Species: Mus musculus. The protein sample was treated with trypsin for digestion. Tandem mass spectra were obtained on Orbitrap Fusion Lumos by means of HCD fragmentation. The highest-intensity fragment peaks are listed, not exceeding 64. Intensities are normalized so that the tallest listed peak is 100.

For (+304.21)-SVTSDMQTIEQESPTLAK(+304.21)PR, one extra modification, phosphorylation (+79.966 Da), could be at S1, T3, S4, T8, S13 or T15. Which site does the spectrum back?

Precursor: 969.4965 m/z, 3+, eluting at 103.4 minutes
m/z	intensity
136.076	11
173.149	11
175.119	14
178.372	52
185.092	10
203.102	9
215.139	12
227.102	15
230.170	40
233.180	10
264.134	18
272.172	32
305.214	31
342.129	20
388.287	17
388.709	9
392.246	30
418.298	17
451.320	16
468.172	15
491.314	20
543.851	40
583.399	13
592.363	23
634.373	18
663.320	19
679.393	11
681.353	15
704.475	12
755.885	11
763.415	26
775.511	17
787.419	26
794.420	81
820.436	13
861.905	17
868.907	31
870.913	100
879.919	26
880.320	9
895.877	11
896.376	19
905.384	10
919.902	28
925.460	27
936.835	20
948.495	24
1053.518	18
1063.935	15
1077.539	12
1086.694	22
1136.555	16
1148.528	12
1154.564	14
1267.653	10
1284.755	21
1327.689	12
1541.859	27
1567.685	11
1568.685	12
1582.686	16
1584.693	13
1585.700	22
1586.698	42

A fit to y7 2+ at 543.851 and y7 at 1086.694 is obtained with S13 and not with T15. The signal assigned to b8 at 1154.564 and b9 at 1267.653 is compatible with S13 and not with T8. The evidence from b5 at 794.420, b6 at 925.460 and b7 at 1053.518 fits S13 and not S4. So it is S13: (+304.21)-SVTSDMQTIEQES(+79.97)PTLAK(+304.21)PR.

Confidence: 0.99
Ion assignments:
175.119  y1
272.172  y2
305.214  tag ion
392.246  b1
491.314  b2
543.851  y7 2+
592.363  b3
679.393  b4
704.475  y3
775.511  y4
794.420  b5
925.460  b6
936.835  precursor-H3PO4 3+
1053.518  b7
1086.694  y7
1136.555  b8-H2O
1154.564  b8
1267.653  b9
1284.755  y9-H3PO4
1541.859  y11-H3PO4